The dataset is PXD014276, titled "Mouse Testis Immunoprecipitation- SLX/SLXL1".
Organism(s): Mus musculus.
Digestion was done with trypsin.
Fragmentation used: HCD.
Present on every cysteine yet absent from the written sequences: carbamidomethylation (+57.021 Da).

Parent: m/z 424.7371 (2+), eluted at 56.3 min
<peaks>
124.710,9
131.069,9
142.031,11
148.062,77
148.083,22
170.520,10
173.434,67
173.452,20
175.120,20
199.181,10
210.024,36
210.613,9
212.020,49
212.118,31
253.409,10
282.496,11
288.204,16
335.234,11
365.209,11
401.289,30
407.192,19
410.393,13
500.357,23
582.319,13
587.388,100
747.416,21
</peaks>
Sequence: TCSVLLR
Reliability: very strong
Modified residues: only the fixed ones; Mass error: +1.3 ppm; Share of listed intensity explained: 34%; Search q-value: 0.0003
Interpreted peaks:
175.120 y1
288.204 y2
365.209 y6-H2O^2+
401.289 y3
500.357 y4
587.388 y5
747.416 y6